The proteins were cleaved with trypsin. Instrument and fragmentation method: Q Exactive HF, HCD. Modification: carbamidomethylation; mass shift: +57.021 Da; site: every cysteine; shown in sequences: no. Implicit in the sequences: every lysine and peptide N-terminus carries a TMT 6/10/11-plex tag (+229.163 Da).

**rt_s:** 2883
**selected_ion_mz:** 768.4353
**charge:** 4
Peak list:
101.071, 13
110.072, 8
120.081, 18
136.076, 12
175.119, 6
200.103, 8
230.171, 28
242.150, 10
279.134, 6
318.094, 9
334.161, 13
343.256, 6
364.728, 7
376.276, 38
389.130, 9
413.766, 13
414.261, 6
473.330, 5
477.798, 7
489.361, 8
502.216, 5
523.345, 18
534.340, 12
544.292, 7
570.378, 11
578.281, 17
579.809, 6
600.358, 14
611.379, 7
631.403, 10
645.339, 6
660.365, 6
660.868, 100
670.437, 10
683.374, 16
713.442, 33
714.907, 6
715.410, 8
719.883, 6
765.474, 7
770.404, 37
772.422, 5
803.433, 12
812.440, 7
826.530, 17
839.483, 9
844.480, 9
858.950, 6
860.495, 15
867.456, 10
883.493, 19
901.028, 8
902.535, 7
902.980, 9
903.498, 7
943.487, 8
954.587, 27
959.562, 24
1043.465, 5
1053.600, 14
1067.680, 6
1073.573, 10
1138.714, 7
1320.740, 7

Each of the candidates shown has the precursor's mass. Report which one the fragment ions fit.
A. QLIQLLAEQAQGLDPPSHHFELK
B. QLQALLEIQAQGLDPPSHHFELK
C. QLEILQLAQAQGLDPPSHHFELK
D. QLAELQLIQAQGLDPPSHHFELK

C, i.e. QLEILQLAQAQGLDPPSHHFELK.

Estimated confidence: confident, 98%
Matched peaks:
- 660.868: y9²⁺
- 376.276: y1
- 713.442: b4
- 230.171: whole tag
- 954.587: b6
- 120.081: immonium F
- 826.530: b5
- 600.358: b3
- 101.071: immonium Q
- 803.433: y12²⁺
- 867.456: y13²⁺
- 242.150: int(LQ)
- 902.980: y14²⁺
- 110.072: immonium H
- 489.361: y2
- 200.103: int(AQ)
- 1320.740: y9
- 902.535: y5
- 765.474: y4
- 1138.714: b8
- 858.950: y13-NH3²⁺
- 1067.680: b7